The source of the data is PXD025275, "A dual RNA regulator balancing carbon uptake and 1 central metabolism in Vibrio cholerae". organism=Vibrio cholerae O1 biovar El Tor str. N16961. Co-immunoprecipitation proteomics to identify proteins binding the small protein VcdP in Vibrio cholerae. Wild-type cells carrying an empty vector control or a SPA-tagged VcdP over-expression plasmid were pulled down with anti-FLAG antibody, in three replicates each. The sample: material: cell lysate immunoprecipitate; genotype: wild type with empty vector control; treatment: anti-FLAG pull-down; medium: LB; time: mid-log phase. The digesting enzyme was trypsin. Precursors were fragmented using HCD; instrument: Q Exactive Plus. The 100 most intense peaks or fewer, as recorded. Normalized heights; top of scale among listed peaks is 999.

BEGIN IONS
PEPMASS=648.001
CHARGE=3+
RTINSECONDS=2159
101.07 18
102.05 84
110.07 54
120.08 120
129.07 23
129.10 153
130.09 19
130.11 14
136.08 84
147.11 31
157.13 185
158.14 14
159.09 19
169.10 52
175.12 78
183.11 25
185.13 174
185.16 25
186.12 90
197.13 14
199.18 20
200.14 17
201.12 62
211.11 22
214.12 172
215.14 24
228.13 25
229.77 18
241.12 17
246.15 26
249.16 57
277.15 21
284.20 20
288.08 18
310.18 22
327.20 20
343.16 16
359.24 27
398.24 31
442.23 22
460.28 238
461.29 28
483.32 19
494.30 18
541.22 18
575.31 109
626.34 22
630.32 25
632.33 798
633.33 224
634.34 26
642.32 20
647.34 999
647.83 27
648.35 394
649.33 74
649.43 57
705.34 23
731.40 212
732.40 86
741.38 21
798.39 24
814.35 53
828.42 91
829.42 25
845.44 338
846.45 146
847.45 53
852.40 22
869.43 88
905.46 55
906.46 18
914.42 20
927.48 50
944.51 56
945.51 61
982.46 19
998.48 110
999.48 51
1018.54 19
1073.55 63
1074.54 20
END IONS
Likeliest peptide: AIVNLDDGAEVNVGDTLAR, secure, 99%
Molecular formula: C81H136N24O31; From protein: DNA-directed RNA polymerase subunit beta' (rpoC, Q9KV29); Neutral mass: 1940.981 Da; Order not shown by the fragments: A1-I2, L5-D6, D7-G8
Fragment assignments:
y6: 632.33
y8: 845.44
y4: 460.28
y6 iso1: 633.33
y7: 731.40
a2: 157.13
b2: 185.13
int. VN: 214.12
y8 iso1: 846.45
b10: 998.48
y5: 575.31
y8-NH3: 828.42
int. VN-CO: 186.12
b9: 869.43
y7 iso1: 732.40
imm E: 102.05
y1: 175.12
y10: 1073.55
y9 iso1: 945.51
y9: 944.51
y8 iso2: 847.45
b10 iso1: 999.48
y9-NH3: 927.48
b4: 398.24
y4 iso1: 461.29
y3: 359.24
y2: 246.15
y6 iso2: 634.34
int. NL: 228.13
y8-NH3 iso1: 829.42
int. TL: 215.14
b8: 798.39
int. GA: 129.07
b9-NH3: 852.40
int. VNLD: 442.23
b6: 626.34
b3: 284.20
p-NH3+++: 642.32
int. IVN: 327.20
int. DDG: 288.08
int. GA-CO: 101.07
b5-NH3: 494.30
int. NL-CO: 200.14
int. NLD: 343.16
int. TL-H2O: 197.13
a2 iso1: 158.14